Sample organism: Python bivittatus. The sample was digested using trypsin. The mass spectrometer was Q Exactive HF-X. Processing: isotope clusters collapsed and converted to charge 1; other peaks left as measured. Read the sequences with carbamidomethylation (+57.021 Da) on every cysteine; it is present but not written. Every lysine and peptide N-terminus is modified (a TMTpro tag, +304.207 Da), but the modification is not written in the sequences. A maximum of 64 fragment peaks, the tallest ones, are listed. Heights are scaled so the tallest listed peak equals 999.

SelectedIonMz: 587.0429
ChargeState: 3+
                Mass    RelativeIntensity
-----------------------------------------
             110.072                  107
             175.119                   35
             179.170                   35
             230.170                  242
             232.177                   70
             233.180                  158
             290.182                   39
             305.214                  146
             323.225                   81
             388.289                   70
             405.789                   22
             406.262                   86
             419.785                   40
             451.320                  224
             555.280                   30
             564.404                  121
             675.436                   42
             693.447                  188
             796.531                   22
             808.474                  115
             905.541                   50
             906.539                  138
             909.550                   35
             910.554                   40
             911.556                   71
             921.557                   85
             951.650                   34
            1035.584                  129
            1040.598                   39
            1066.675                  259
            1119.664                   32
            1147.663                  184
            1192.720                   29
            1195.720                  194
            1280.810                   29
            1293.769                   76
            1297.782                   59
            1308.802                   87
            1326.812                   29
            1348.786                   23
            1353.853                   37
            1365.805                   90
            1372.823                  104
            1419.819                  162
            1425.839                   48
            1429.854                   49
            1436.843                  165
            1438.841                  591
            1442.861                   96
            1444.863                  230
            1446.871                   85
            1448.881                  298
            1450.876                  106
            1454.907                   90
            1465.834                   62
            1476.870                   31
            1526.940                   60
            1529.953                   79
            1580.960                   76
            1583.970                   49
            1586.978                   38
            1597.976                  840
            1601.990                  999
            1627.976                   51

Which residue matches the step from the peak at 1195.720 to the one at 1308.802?
Difference 113.082, in line with leucine or isoleucine (L/I) (residue mass 113.084).

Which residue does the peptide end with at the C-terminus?
It is lysine (K).

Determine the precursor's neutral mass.
Computed: 1758.107 Da. Method: (m/z − 1.00728) × 3.

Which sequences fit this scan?
TKLDELK [confident]

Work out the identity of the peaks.
y1 at 451.320; y2 at 564.404; y3 at 693.447; y4 at 808.474; y5 at 921.557; y6 at 1353.853; b1 at 406.262; b2++ at 419.785; b3 at 951.650; b4 at 1066.675; b5 at 1195.720; b6 at 1308.802; y3-H2O at 675.436; a6 at 1280.810; intact tag at 305.214

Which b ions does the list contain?
b1, b2, b3, b4, b5 and b6.

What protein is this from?
Nucleobindin-2 (NUCB2, A0A9F2WF88), residues 109 to 115; it is shared, with other genes numbering 1.

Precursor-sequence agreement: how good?
The mass error is -0.2 ppm, as the calculated m/z is 587.0430.